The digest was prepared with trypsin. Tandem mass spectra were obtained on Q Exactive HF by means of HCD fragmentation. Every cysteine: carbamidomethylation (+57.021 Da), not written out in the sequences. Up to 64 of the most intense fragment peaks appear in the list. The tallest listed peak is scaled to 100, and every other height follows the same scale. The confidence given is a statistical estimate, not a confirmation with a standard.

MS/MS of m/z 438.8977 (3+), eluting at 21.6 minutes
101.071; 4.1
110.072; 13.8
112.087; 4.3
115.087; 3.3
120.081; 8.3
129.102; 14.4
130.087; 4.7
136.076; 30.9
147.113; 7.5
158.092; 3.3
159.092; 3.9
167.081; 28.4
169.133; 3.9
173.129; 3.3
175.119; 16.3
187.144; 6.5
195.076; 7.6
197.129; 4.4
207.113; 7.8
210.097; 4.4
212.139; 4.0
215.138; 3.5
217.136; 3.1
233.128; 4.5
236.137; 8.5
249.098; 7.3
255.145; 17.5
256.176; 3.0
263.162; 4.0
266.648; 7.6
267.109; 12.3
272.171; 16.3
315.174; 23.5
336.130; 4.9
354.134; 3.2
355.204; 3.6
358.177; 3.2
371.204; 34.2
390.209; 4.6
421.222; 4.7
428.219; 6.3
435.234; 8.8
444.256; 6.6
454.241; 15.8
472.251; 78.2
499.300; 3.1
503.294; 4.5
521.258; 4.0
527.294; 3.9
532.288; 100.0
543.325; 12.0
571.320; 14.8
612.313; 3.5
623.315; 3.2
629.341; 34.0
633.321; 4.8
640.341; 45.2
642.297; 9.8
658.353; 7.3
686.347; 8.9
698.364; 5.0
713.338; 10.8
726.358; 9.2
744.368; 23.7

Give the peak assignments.
| m/z | ion |
|---|---|
| 175.119 | y_1+ |
| 272.171 | y_2+ |
| 435.234 | y_3+ |
| 532.288 | y_4+ |
| 266.648 | y_4++ |
| 629.341 | y_5+ |
| 315.174 | y_5++ |
| 744.368 | y_6+ |
| 256.176 | b_2+ |
| 371.204 | b_3+ |
| 472.251 | b_4+ |
| 571.320 | b_5+ |
| 686.347 | b_6+ |
| 158.092 | y_1-NH3+ |
| 255.145 | y_2-NH3+ |
| 612.313 | y_5-NH3+ |
| 726.358 | y_6-H2O+ |
| 521.258 | y_9-H2O++ |
| 120.081 | b_2-NH3++ |
| 454.241 | b_4-H2O+ |
| 444.256 | a_4+ |
| 543.325 | a_5+ |
| 658.353 | a_6+ |
| 358.177 | internal-PPY |
| 112.087 | imm(R-NH3) |
| 136.076 | imm(Y) |

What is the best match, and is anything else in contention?
RVDTVS(+27.99)PPYPR
How sure: 0.90